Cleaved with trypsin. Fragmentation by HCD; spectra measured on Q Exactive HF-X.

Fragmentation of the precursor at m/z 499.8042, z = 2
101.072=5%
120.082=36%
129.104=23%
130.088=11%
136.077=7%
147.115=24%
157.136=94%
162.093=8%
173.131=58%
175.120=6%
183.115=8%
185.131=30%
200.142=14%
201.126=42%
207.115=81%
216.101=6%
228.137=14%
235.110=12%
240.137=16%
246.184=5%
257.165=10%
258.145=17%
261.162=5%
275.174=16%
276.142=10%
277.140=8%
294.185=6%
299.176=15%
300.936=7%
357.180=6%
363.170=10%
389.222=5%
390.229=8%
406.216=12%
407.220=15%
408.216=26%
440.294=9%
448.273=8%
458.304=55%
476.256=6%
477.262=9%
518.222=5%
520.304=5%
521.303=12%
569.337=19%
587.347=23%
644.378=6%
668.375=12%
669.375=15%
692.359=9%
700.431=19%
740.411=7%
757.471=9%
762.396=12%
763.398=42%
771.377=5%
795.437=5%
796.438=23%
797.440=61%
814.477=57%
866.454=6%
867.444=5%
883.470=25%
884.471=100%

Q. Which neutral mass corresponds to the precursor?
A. First m/z − 1.00728, then × 2: 997.594 Da.

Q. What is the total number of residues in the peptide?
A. The peptide is 9 residues long.

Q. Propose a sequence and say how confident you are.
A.
1. ALNIEPTIK (very strong)

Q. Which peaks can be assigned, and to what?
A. 129.104 y1-H2O; 130.088 y1-NH3; 147.115 y1; 157.136 a2; 185.131 b2; 299.176 b3; 357.180 int. NIE; 440.294 y4-H2O; 458.304 y4; 569.337 y5-H2O; 587.347 y5; 700.431 y6; 814.477 y7

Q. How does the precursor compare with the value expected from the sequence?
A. The theoretical m/z is 499.7977, which gives an error of +13.1 ppm.

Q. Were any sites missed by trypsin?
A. Count: 0.

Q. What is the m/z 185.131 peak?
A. The peak at m/z 185.131 is b2: the first 2 residues (AL), charge 1+.

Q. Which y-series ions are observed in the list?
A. y1, y4, y5, y6 and y7.